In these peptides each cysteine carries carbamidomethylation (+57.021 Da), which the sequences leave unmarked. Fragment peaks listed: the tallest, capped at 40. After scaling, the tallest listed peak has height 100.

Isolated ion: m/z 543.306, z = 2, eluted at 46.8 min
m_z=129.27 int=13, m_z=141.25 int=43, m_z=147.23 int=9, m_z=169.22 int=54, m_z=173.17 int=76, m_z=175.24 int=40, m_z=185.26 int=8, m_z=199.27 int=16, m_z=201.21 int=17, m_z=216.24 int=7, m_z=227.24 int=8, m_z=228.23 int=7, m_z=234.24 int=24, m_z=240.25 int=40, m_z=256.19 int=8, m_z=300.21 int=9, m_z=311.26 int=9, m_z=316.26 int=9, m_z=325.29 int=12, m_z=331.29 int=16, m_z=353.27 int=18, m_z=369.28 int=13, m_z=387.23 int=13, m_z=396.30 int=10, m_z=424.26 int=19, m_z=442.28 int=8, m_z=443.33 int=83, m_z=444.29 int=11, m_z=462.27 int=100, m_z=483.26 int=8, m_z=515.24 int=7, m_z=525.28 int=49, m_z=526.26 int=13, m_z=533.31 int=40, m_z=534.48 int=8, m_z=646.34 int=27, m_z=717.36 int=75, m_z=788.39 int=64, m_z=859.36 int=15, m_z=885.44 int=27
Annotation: y1 at 147.23, y2 at 234.24, y4 at 462.27, y5 at 533.31, y6 at 646.34, y7 at 717.36, y8 at 788.39, y9 at 885.44, y9++ at 443.33, b2 at 201.21, b4 at 369.28, y1-H2O at 129.27, y2-H2O at 216.24, y5-H2O at 515.24, a2 at 173.17
Peptide matches:
  SLPAALAPMSK	high
Monoisotopic mass: 1084.5951 Da
Explained intensity: 56%
Bonds covered: 8 of 10
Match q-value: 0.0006
Residues the ladder does not order: S1-L2, P8-M9

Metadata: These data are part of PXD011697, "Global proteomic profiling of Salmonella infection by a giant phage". Organism: Salmonella phage SPN3US. The sample: material: cells; medium: M9CA medium with glucose. Digest: trypsin. Spectra from Orbitrap Fusion Lumos. Fragment tolerance: 0.5 m/z.